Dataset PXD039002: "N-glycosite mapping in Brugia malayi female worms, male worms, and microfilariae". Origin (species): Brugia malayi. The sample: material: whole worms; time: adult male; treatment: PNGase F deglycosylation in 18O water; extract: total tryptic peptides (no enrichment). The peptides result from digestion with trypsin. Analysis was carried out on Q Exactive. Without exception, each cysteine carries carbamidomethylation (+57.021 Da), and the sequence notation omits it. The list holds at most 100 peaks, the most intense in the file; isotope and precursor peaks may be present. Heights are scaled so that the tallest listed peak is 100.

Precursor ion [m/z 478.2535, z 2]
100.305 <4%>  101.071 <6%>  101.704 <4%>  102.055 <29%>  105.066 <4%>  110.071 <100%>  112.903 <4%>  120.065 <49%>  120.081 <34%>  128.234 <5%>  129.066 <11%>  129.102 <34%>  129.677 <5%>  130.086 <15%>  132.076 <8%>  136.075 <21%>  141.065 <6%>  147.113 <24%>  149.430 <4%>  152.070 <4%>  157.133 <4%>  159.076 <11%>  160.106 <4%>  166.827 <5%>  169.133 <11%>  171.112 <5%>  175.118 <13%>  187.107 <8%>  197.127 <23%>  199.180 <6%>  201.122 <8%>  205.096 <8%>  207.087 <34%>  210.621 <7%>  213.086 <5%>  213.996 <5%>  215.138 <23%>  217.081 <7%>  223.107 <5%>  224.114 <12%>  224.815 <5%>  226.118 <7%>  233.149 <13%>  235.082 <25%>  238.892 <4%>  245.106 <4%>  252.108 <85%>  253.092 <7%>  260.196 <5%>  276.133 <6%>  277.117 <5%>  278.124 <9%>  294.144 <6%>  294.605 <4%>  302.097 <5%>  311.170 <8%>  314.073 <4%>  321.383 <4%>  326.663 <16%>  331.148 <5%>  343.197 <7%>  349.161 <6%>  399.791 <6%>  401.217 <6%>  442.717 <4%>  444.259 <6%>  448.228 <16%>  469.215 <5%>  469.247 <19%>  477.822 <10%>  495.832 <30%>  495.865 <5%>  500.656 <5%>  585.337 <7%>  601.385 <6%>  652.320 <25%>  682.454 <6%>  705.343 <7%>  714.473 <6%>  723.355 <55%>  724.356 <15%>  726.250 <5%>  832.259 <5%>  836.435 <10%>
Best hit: HNPVFGALT (prob. 99%)
Precursor error: +0.1 ppm
Share of listed intensity explained: 59%
Bond coverage: 6 of 8
Protein match: Actin-related protein 3 (bma-arx-1, A0A0H5S060)
Peaks accounted for:
120.065	y1+
233.149	y2+
252.108	b2+
349.161	b3+
448.228	b4+
652.320	b6+
326.663	b6++
723.355	b7+
836.435	b8+
102.055	y1-H2O+
215.138	y2-H2O+
343.197	y4-H2O+
235.082	b2-NH3+
331.148	b3-H2O+
705.343	b7-H2O+
224.114	a2+
469.247	prec-H2O++
101.071	int. GA-CO
129.066	int. GA
169.133	int. PV-CO
197.127	int. PV
205.096	int. FG
276.133	int. FGA
311.170	int. NPV
401.217	int. PVFG
585.337	int. PVFGAL
110.071	imm(H)
120.081	imm(F)
724.356	b7+ isotope